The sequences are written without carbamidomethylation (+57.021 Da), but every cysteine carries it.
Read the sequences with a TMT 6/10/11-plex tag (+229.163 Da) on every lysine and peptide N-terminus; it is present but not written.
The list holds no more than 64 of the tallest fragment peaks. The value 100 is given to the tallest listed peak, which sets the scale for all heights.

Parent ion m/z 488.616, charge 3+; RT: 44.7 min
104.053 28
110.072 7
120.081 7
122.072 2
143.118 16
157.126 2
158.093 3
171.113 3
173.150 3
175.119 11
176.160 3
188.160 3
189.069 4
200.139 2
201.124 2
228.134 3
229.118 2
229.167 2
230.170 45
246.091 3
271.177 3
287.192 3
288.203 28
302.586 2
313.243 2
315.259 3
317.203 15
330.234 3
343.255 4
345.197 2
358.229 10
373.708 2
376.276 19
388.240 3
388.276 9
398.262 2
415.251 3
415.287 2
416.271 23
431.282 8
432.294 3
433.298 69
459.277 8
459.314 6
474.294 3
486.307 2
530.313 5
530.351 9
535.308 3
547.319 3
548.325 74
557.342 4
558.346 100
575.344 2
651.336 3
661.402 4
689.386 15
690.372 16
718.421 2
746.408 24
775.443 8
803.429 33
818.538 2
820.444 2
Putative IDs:
- SVAAMGGIDGK - 99%
Molecular formula: C57[13C]8H112N14[15N]2O19S | Cleavages seen: 9 of 10 | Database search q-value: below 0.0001 | Protein: Nebulin-related-anchoring protein (Nrap, Q80XB4) | Position in protein: 79-89 | Observed mass: 1462.826 Da | Order not shown by the fragments: none
Assigned peaks:
104.05  imm M
143.12  internal VA-CO
171.11  internal VA
189.07  internal MG
201.12  internal ID-CO
228.13  internal GGI
229.12  internal ID
230.17  intact tag
246.09  internal MGG
317.20  b1
376.28  y1
388.28  a2
398.26  b2-H2O
415.29  y2-H2O
416.27  b2
433.30  y2
459.31  a3
530.31  y3-H2O
530.35  a4
548.33  y3
558.35  b4
689.39  b5
746.41  b6
803.43  b7

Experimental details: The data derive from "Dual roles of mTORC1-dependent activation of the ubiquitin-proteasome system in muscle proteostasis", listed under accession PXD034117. Species: Mus musculus. Recorded for this sample: material: skeletal muscle. Digestion: trypsin. Measured on Q Exactive HF.